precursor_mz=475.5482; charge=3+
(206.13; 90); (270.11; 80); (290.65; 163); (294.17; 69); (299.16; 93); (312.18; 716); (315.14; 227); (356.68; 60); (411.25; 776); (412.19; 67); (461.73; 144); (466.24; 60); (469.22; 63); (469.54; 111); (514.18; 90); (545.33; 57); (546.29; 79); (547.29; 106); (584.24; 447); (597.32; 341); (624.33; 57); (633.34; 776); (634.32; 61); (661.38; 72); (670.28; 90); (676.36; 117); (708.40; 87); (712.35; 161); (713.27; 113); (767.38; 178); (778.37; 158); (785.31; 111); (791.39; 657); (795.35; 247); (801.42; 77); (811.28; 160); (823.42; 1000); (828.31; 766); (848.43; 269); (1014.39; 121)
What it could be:
* [+43.0058]-DRPGDEDWVHR (firm)
Modified residues: carbamylation on the N-terminus; Formula: C59H85N21O21; Monoisotopic mass: 1423.6229 Da; Explained intensity: 50%; Protein match: Coiled-coil domain-containing protein 22 (CCDC22, O60826); Precursor neutral mass: 1423.623 Da; Order not fixed by the main ion series: D1-R2, H10-R11
Ions assigned: y3^2 at 206.13, PGD internal at 270.11, y4-17^2 at 290.65, y2-18 at 294.17, y4^2 at 299.16, y2 at 312.18, b2 at 315.14, y5^2 at 356.68, y3 at 411.25, b3 at 412.19, b4 at 469.22, p-18^3 at 469.54, PGDED internal at 514.18, b5 at 584.24, y4 at 597.32, y5 at 712.35, b7-17 at 811.28, b7 at 828.31, b8 at 1014.39

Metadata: Species: Homo sapiens. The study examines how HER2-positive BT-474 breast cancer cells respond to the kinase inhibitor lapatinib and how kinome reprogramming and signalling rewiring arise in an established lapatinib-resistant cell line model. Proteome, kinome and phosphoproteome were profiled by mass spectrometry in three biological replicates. Sample conditions: strain: BT-474; material: cultured breast cancer cells; extract: full proteome, hydrophilic strong anion exchange fractionation; fraction: 17. Proteolytic enzyme: trypsin. Peptides were fragmented with HCD.